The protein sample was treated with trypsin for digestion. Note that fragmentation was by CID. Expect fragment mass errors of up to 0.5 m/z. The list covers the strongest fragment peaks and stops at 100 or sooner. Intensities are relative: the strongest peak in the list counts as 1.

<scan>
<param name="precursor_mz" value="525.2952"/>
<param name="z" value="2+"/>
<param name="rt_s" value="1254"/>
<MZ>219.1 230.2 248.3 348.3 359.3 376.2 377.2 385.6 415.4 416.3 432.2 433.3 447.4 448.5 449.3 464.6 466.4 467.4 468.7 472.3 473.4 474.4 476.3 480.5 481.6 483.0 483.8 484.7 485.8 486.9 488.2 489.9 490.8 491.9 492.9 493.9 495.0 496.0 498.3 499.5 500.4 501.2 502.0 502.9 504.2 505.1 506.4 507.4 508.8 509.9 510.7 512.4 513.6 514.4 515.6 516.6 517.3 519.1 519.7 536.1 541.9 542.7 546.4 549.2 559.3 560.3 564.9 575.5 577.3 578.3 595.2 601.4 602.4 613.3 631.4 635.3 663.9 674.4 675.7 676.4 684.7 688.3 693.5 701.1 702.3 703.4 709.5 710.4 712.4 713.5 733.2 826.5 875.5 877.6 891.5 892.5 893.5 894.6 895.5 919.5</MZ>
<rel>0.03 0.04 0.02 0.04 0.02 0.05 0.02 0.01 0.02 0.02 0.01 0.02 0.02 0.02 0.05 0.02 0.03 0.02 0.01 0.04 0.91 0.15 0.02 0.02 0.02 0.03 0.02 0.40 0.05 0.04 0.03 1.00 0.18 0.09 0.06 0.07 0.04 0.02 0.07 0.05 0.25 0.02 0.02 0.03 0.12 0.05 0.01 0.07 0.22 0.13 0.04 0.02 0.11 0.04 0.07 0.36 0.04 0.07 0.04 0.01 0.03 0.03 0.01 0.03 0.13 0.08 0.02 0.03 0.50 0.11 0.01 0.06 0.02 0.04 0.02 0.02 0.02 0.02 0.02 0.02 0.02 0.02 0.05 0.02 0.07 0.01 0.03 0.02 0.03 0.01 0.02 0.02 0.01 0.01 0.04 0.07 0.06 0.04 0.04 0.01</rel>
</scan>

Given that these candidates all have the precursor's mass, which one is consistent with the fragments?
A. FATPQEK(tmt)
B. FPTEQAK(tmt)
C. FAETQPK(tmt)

FAETQPK(tmt) (C). Totals of matched b and y ions: 5 for A, 4 for B and 10 for C.

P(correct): 90%
Peak labels:
219.1	b(2)+
348.3	b(3)+
376.2	y(1)+
377.2	y(1)+ isotope
449.3	b(4)+
473.4	y(2)+
474.4	y(2)+ isotope
516.6	p-H2O++
559.3	b(5)-H2O+
577.3	b(5)+
578.3	b(5)+ isotope
601.4	y(3)+
602.4	y(3)+ isotope